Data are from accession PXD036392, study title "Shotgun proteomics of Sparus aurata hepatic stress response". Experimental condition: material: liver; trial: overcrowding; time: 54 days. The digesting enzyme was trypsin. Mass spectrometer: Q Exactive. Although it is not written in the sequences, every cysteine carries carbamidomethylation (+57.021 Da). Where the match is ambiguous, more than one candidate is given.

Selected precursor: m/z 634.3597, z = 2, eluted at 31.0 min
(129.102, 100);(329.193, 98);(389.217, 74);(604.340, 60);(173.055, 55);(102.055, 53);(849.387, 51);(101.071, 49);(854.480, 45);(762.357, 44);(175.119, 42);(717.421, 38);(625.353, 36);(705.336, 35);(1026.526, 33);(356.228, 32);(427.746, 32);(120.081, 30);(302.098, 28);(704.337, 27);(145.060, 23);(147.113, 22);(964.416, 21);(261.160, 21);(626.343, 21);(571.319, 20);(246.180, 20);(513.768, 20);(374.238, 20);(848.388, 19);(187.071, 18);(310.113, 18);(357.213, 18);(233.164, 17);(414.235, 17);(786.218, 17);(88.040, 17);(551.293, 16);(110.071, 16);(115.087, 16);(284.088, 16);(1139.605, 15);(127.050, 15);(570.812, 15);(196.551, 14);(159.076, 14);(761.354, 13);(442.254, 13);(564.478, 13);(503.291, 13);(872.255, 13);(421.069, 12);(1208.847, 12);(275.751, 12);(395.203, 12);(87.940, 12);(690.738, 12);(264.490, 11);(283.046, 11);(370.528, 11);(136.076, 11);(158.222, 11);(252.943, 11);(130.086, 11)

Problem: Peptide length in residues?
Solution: Residues: 11.

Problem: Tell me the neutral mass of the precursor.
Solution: It comes to 1266.705 Da, via (m/z − 1.00728) × 2.

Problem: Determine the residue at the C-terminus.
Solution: Arginine (R)

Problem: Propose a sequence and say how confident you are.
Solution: KLGDHITNLTR - very high

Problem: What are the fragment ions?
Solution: y(1) (175.12); y(4) (503.29); y(5) (604.34); y(6) (717.42); y(7) (854.48); y(7)(2+) (427.75); y(9) (1026.53); y(9)(2+) (513.77); y(10) (1139.61); b(4) (414.24); b(5) (551.29); parent-H2O(2+) (625.35); internal GDH (310.11); immonium D (88.04); immonium H (110.07)